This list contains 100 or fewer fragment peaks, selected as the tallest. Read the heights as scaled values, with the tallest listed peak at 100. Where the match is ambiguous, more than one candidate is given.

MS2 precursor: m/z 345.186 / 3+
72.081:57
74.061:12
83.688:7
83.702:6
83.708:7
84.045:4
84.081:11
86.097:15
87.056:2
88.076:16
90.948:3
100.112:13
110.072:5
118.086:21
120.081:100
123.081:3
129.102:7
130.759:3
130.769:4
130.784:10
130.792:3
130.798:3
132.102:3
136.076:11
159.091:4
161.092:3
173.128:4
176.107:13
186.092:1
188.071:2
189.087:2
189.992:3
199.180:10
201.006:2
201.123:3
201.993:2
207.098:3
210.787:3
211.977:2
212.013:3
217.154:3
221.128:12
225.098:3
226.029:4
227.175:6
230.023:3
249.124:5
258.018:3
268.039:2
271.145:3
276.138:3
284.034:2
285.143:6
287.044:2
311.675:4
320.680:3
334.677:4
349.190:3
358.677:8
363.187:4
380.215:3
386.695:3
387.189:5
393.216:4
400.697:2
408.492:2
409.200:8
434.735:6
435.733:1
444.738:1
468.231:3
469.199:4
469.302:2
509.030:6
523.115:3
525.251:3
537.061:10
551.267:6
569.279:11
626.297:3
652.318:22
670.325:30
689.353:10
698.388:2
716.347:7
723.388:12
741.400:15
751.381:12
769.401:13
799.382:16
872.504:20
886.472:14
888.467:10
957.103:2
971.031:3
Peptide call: FTSSRHTVV [0.99]
PTMs: none
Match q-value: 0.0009
Protein match: Very-long-chain enoyl-CoA reductase (TECR, Q9NZ01)
Organism: Homo sapiens
Order not shown by the fragments: S4-H6
Annotated peaks: y1 118.086, y2 217.154, y6 698.388, y7^2 393.216, y8 886.472, b2 249.124, b6 716.347, b6^2 358.677, b7^2 409.200, y8-H2O^2 434.735, b7-H2O 799.382, a2 221.128, SSRH internal 468.231, imm. V 72.081, imm. T 74.061, imm. H 110.072, imm. F 120.081

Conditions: Species: Homo sapiens. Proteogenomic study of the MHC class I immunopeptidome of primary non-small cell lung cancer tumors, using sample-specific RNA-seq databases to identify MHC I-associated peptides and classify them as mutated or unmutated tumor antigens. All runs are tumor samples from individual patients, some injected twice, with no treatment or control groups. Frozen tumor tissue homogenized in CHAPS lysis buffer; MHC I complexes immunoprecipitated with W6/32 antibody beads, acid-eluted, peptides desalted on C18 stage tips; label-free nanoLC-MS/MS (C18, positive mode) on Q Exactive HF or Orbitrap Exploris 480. Experimental condition: material: lung tumor tissue; clinical group: non-small cell lung carcinoma; extract: MHC class I immunoprecipitation (W6/32), eluted peptides. Enzyme field: none; sample not digested.